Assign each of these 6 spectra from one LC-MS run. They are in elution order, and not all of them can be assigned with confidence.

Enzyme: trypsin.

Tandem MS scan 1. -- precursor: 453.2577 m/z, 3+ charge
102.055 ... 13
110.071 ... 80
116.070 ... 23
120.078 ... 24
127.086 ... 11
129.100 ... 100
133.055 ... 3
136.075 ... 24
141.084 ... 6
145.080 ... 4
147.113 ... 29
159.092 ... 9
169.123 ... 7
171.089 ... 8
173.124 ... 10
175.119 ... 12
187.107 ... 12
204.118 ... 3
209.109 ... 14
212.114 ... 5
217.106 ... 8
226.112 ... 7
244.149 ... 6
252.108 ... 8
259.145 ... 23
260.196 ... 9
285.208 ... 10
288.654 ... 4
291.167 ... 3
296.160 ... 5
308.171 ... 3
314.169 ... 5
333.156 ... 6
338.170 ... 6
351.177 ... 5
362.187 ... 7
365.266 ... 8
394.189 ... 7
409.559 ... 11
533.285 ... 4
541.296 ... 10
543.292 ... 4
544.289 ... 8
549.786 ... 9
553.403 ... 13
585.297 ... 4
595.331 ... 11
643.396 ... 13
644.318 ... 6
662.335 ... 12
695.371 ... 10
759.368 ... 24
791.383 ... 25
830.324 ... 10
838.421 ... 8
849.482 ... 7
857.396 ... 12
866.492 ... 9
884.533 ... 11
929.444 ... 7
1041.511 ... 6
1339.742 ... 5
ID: unidentified

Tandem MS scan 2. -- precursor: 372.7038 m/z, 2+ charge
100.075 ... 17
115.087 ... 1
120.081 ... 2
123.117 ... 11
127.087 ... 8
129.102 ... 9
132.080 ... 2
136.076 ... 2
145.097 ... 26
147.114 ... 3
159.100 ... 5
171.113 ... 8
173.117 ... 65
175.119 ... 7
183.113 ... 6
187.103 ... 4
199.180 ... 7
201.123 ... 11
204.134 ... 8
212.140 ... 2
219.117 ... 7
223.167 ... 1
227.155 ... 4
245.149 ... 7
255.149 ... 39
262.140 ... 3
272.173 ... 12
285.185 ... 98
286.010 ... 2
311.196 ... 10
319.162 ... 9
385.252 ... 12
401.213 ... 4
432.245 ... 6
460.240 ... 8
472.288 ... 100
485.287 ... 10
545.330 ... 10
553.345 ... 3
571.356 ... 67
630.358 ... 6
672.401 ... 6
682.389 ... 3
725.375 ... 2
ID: NASSIPR
Reliability: 0.80
Other contenders: other (0.20)
Identified fragments: 175.12 y(1); 272.17 y(2); 385.25 y(3); 472.29 y(4); 630.36 y(6); 255.15 y(2)-NH3

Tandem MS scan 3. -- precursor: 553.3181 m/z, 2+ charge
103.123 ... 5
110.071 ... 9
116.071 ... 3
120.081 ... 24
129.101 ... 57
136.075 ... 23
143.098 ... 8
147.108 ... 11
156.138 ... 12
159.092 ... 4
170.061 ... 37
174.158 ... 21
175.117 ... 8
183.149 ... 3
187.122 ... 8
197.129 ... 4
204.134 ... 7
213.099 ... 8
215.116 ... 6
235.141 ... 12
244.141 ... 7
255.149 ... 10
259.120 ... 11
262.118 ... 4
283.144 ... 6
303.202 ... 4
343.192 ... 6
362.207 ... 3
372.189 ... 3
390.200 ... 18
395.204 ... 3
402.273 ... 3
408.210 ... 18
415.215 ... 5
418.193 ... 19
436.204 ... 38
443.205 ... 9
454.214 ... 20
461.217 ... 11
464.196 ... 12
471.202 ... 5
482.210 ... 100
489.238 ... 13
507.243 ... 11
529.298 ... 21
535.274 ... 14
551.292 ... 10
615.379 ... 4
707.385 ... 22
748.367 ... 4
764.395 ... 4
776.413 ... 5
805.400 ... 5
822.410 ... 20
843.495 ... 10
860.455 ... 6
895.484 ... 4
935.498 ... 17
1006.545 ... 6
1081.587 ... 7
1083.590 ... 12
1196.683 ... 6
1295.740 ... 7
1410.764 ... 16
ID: VYDLNVVVGK
Reliability: 0.85
Other contenders: other (0.15)
Identified fragments: 204.13 y(2); 303.20 y(3); 402.27 y(4); 615.38 y(6); 843.50 y(8); 1006.55 y(9); 129.10 y(1)-H2O; 235.14 a(2); 136.08 imm(Y)

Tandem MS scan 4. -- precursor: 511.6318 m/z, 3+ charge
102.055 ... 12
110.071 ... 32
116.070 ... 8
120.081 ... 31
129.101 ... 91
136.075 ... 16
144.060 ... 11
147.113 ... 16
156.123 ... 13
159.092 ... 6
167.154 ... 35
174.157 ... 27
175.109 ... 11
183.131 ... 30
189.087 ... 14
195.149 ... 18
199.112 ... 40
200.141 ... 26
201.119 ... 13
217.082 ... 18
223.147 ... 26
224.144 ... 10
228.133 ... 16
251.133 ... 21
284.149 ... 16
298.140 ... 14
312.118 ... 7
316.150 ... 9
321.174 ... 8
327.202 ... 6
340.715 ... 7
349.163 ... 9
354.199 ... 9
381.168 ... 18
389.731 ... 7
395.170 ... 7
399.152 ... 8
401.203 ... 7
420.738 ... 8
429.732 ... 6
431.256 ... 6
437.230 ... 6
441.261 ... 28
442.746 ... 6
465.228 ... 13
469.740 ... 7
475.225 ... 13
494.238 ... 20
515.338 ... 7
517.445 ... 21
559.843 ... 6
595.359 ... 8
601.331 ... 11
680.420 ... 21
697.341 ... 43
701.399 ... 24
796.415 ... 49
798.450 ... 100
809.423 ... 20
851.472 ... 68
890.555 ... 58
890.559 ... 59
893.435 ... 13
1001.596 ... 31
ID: DTVVVEPLGHVVLR
Reliability: 0.60
Other contenders: other (0.40)
Identified fragments: 680.42 y(6); 340.72 y(6)++; 890.56 y(8); 559.84 y(10)++; 217.08 b(2); 316.15 b(3); 1001.60 y(9)-H2O; 298.14 b(3)-H2O; 189.09 a(2); 102.06 imm(E); 110.07 imm(H)

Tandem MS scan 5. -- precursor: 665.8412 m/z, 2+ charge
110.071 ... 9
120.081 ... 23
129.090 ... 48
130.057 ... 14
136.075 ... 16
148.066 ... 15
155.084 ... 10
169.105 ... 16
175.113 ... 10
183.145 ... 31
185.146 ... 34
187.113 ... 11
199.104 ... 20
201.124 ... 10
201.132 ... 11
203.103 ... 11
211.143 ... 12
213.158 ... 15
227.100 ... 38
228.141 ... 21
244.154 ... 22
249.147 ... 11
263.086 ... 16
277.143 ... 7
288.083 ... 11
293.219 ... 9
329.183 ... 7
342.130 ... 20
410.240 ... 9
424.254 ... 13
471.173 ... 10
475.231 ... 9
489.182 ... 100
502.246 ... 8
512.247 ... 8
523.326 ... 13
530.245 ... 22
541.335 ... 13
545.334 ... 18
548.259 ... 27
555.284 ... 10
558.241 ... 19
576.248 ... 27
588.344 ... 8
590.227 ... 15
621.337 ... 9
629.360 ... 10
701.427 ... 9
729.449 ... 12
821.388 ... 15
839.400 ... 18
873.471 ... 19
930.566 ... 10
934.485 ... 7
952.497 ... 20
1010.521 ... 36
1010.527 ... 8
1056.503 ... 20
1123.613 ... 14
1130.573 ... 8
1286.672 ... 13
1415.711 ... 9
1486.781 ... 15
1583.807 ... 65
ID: GGLVTLVTTPEDE
Reliability: 0.90
Identified fragments: 263.09 y(2); 489.18 y(4); 590.23 y(5); 541.34 b(6); 471.17 y(4)-H2O; 410.24 b(5)-H2O; 523.33 b(6)-H2O
Probable co-eluting peptide: AGAPLPAEYLHEDVELLR [z=3] - 873.47 y(7); 1010.53 y(8); 1123.61 y(9); 1286.67 y(10); 1415.71 y(11); 1583.81 y(13)

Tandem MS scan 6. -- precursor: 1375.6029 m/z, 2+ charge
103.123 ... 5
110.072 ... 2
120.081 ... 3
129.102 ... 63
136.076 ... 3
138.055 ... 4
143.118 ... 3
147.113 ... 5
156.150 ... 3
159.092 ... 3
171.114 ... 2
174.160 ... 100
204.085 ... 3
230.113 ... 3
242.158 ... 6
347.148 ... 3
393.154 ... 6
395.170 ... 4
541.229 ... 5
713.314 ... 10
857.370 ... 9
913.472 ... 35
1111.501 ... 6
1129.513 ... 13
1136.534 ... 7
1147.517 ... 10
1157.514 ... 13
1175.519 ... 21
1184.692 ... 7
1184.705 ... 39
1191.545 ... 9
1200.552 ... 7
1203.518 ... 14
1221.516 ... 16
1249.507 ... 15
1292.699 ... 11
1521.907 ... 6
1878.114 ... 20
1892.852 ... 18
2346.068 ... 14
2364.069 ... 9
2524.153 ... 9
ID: unassigned